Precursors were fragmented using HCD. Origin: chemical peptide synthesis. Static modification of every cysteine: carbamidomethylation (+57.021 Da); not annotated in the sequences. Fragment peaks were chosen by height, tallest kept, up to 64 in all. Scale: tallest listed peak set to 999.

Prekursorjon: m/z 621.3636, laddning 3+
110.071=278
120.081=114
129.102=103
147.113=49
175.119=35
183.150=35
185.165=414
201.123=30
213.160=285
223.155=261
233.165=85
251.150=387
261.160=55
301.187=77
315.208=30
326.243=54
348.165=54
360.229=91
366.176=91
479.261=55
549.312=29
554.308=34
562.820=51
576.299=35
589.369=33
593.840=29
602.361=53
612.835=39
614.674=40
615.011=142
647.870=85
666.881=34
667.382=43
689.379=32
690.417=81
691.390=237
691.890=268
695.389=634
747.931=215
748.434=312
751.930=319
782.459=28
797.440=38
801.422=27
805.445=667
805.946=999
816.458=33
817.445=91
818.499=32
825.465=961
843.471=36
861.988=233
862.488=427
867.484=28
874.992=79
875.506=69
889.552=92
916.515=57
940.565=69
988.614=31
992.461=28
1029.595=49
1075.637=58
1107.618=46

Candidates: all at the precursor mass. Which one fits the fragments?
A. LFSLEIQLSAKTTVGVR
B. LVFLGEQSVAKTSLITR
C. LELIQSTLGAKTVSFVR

Option B: LVFLGEQSVAKTSLITR.

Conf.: firm, 99%
Peak identities:
120.08 imm. F
175.12 y(1)
185.17 a(2)
213.16 b(2)
301.19 int. AKT
360.23 b(3)
589.37 y(5)
593.84 y(11)-NH3²⁺
602.36 y(11)²⁺
666.88 y(12)²⁺
667.38 y(12)²⁺ M+1
690.42 y(6)
695.39 y(13)²⁺
751.93 y(14)²⁺
816.46 y(15)-H2O²⁺
818.50 y(7)
825.47 y(15)²⁺
874.99 y(16)²⁺
889.55 y(8)
988.61 y(9)
1075.64 y(10)